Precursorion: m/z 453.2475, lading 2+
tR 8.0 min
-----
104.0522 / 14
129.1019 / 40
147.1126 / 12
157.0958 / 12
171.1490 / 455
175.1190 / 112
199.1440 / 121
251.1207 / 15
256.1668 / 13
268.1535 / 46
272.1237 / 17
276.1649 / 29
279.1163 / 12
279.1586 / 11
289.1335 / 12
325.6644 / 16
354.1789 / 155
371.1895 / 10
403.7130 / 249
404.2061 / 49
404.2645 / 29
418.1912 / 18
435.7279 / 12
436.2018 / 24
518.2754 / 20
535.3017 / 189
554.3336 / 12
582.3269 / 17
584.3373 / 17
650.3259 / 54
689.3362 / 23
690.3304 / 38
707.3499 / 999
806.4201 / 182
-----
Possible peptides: {"VVGDMKTR": "confident, 99%"}
Modifications: none | Share of listed intensity explained: 93% | Cleavages seen: 7 of 7 | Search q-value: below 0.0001 | Source protein: Polymer-forming cytoskeletal protein (Amuc_1317, B2URQ6) | Protein positions: 82-89 | Species: Akkermansia muciniphila | Measured neutral mass: 904.480 Da
Marked peaks:
mz,ion
175.1190,y1
276.1649,y2
404.2645,y3
535.3017,y4
268.1535,y4++
650.3259,y5
325.6644,y5++
707.3499,y6
354.1789,y6++
806.4201,y7
403.7130,y7++
199.1440,b2
256.1668,b3
371.1895,b4
518.2754,y4-NH3
689.3362,y6-H2O
690.3304,y6-NH3
171.1490,a2
129.1019,internal VG-CO
157.0958,internal VG
272.1237,internal VGD
104.0522,Imm-M

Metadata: Source species: Akkermansia muciniphila ATCC BAA-835. Sample details: strain: MucT (ATCC BAA-835); material: cells; medium: basal medium; treatment: vehicle control; time: 21 h. The proteins underwent trypsin digestion. For these measurements the instrument was Orbitrap Exploris 480 and fragmentation was done by HCD.